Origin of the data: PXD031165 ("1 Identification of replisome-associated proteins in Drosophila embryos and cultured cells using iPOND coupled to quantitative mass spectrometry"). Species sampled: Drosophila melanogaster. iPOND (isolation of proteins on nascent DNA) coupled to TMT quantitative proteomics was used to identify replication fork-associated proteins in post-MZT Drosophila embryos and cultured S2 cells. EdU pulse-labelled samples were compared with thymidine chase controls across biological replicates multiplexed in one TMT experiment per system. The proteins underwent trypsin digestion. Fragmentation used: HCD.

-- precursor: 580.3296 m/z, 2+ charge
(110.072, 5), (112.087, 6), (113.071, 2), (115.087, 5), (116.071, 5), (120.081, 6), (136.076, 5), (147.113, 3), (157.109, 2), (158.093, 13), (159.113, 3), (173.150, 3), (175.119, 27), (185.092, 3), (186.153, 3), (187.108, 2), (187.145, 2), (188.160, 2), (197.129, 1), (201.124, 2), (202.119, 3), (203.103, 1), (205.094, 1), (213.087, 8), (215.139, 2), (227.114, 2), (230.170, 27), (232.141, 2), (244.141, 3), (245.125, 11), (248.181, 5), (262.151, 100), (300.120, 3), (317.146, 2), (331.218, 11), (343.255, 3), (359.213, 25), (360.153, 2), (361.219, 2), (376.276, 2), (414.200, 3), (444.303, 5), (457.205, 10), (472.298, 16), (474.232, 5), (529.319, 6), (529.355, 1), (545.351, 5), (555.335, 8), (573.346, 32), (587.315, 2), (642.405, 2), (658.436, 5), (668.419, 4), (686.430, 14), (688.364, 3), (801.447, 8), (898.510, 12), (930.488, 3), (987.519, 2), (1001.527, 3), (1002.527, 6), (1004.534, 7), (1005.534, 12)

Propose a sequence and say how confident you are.
[+229.1629]-ELTLPDSR (0.99)

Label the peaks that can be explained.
[(112.09, "immonium R-NH3"), (157.11, "y1-H2O"), (158.09, "y1-NH3"), (175.12, "y1"), (185.09, "internal-PD-CO"), (187.15, "internal-LT-CO"), (197.13, "internal-LT-H2O"), (213.09, "internal-PD"), (215.14, "internal-LT"), (230.17, "whole tag"), (244.14, "y2-H2O"), (245.13, "y2-NH3"), (262.15, "y2"), (300.12, "internal-PDS"), (331.22, "a1"), (359.21, "b1"), (360.15, "y3-NH3"), (444.30, "a2"), (457.21, "y4-NH3"), (472.30, "b2"), (474.23, "y4"), (545.35, "a3"), (555.34, "b3-H2O"), (573.35, "b3"), (587.32, "y5"), (658.44, "a4"), (668.42, "b4-H2O"), (686.43, "b4"), (688.36, "y6"), (801.45, "y7"), (898.51, "b6")]

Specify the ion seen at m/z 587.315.
Assignment for m/z 587.315: y5, i.e. the last 5 residues (LPDSR), charge 1+.

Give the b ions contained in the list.
b1, b2, b3, b4 and b6.